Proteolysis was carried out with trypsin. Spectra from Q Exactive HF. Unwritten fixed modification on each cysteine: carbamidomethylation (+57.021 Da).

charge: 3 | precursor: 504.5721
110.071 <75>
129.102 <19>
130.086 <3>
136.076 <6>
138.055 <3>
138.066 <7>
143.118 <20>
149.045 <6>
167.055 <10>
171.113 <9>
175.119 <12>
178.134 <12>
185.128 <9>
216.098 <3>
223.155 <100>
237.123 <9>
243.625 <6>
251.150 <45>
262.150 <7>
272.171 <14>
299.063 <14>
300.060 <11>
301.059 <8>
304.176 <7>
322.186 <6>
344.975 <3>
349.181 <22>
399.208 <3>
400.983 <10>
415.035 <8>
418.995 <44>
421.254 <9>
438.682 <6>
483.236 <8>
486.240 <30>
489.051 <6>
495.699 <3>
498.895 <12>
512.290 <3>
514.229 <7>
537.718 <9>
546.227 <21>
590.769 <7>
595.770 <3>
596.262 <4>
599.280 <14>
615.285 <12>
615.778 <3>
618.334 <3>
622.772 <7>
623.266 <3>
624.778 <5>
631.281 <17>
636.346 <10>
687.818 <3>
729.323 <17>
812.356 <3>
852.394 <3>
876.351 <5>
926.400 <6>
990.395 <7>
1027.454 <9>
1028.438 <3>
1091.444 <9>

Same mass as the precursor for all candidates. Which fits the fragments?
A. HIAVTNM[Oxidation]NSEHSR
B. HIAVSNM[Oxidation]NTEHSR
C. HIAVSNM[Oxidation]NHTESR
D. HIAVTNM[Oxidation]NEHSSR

HIAVTNM[Oxidation]NEHSSR, choice D. A count of matched b and y ions gives 18 for A, 11 for B, 10 for C and 20 for D.

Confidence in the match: confident
Interpreted peaks:
| m/z | ion |
|---|---|
| 223.155 | a2 |
| 110.071 | imm H |
| 251.150 | b2 |
| 486.240 | y4 |
| 349.181 | y3 |
| 546.227 | y9^2 |
| 143.118 | internal AV-CO |
| 631.281 | y11^2 |
| 729.323 | y6 |
| 599.280 | y11-CH4SO^2 |
| 498.895 | p-NH3^3 |
| 175.119 | y1 |
| 615.285 | y5 |
| 636.346 | b6 |
| 171.113 | internal AV |
| 1091.444 | y9 |
| 421.254 | b4 |
| 185.128 | internal IA |
| 1027.454 | y9-CH4SO |
| 537.718 | y9-NH3^2 |
| 483.236 | p-CH4SO^3 |
| 262.150 | y2 |
| 304.176 | b3-H2O |
| 622.772 | y11-NH3^2 |
| 514.229 | y9-CH4SO^2 |
| 990.395 | y8 |
| 926.400 | y8-CH4SO |
| 243.625 | y4^2 |
| 438.682 | y7^2 |
| 322.186 | b3 |
| 876.351 | y7 |
| 495.699 | y8^2 |
| 687.818 | y12^2 |
| 595.770 | y10^2 |
| 618.334 | b6-H2O |
| 812.356 | y7-CH4SO |
| 216.098 | internal TN |